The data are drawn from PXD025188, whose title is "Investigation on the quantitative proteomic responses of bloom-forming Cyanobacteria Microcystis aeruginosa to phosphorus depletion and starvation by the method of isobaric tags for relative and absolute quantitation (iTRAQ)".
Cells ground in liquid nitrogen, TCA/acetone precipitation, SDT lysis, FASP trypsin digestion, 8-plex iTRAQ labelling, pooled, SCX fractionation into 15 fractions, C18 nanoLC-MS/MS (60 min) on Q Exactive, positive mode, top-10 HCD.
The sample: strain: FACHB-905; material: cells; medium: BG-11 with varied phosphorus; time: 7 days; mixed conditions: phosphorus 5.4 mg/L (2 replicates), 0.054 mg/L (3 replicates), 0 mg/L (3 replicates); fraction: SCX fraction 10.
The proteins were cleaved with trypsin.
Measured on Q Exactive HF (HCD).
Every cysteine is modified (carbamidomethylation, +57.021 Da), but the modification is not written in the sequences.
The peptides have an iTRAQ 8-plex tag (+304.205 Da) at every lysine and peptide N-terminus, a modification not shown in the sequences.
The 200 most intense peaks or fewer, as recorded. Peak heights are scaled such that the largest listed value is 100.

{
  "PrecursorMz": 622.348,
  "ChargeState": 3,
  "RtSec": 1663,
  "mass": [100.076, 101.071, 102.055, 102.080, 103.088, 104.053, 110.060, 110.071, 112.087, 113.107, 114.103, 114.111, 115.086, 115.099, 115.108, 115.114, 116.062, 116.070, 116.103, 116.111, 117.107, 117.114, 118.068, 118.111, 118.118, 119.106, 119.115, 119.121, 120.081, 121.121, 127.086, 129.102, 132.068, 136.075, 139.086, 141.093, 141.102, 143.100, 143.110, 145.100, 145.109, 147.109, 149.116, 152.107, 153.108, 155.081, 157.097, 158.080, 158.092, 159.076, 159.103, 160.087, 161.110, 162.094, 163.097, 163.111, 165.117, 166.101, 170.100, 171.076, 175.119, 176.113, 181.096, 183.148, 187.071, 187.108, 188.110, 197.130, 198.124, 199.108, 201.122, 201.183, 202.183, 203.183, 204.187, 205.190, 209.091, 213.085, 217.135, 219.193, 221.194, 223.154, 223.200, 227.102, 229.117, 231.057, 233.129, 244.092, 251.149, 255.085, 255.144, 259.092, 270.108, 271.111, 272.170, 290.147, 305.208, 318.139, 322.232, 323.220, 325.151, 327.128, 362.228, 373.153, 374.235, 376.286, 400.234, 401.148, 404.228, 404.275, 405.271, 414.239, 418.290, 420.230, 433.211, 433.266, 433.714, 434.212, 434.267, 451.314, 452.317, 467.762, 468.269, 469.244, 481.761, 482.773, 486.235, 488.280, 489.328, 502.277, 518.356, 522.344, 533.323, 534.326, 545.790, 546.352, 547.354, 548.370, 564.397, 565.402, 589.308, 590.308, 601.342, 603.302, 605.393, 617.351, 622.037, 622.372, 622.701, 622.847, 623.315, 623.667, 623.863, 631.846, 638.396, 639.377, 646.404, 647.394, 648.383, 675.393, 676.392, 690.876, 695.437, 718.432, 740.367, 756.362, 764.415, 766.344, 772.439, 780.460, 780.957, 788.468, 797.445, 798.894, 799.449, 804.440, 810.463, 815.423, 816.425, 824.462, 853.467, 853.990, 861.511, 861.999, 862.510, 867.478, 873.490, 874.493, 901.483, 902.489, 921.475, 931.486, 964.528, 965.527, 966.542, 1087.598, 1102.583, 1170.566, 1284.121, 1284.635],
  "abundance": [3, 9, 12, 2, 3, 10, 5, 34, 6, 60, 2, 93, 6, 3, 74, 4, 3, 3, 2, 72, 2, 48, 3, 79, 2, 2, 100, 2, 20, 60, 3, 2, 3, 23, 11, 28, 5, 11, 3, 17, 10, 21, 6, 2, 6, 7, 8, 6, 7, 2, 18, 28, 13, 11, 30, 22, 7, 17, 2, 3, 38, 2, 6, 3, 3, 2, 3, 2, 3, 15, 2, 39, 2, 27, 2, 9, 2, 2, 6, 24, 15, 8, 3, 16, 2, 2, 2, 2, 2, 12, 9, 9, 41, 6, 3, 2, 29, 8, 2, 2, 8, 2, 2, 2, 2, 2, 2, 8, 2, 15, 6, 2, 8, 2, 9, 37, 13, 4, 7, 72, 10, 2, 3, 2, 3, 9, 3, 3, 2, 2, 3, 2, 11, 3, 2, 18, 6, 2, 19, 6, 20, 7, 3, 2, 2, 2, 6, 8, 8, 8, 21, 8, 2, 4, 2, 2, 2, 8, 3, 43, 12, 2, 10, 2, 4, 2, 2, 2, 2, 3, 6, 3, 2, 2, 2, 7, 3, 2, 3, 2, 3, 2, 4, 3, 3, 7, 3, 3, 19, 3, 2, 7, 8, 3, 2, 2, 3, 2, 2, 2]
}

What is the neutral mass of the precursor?
1864.022 Da, calculated as (m/z − 1.00728) × 3.

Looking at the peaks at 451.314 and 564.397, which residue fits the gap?
Gap: 113.083 | Match: leucine or isoleucine (L/I) | Residue mass: 113.084

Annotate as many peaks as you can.
Imm-Q (101.071), Imm-E (102.055), Imm-M (104.053), reporter ion (113.107), reporter ion (114.103), reporter ion (114.111), reporter ion (115.108), reporter ion (115.114), reporter ion (116.103), reporter ion (116.111), reporter ion (117.107), reporter ion (117.114), reporter ion (118.111), reporter ion (118.118), reporter ion (119.106), reporter ion (119.115), reporter ion (119.121), reporter ion (121.121), int(PGD) (270.108), int(PGD) iso1 (271.111), cleaved tag (305.208), int(PGDM) (401.148), a1 (405.271), b1 (433.266), b1 iso1 (434.267), y1 (451.314), y1 iso1 (452.317), y6++ (482.773), a2 (518.356), b2 (546.352), b2 iso1 (547.354), y2 (564.397), y2 iso1 (565.402), a3 (647.394), b3 (675.393), b3 iso1 (676.392), y3 (695.437), b4 (772.439), y4 (810.463), y5 (867.478), a5 (873.490), a5 iso1 (874.493), b5 (901.483), b5 iso1 (902.489), y6 (964.528), y6 iso1 (965.527)

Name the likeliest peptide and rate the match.
QLEPEPGDMLK
Confidence in the match: very high, 99%

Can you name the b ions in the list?
b1, b2, b3, b4 and b5.